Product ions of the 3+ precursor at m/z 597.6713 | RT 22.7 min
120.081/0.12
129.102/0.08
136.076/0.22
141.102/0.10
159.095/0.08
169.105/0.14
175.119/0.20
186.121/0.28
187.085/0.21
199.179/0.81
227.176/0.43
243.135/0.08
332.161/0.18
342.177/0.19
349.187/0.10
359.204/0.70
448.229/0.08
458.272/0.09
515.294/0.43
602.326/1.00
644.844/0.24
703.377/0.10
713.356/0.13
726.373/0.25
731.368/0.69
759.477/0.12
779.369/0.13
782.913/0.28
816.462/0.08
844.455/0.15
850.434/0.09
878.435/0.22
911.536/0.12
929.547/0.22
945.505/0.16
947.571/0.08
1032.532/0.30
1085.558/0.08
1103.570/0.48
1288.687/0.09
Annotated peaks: 175.119 y1 +R | 359.204 y3 +PS | 458.272 y4 +V | 515.294 y5 +G | 602.326 y6 +S | 731.368 y7 +E | 844.455 y8 +L | 945.505 y9 +T | 1032.532 y10 +S | 1103.570 y11 +A | 1288.687 y12 +K(cam) | 644.844 y12++ | 726.373 y13++ +Y | 782.913 y14++ +I | 227.176 b2 +LL | 759.477 b6 | 342.177 y3-NH3 | 713.356 y7-H2O | 1085.558 y11-H2O | 929.547 b8-H2O | 199.179 a2 | 243.135 int. LE | 349.187 int. YK(cam) | 136.076 imm. Y
Likeliest peptide: LLIYK(cam)ASTLESGVPSR
Estimated probability: 0.90
Formula: C80H135N21O25
Precursor mass error: -1.0 ppm
Intensity explained: 78%
Stretches of unproven order: P14-S15

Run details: This sample is of Homo sapiens origin. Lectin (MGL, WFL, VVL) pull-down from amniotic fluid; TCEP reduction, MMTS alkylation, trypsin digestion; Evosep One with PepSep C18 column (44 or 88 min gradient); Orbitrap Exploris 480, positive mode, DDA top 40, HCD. Sample conditions: material: amniotic fluid. The proteins were cleaved with trypsin. Analysis was carried out on Orbitrap Exploris 480.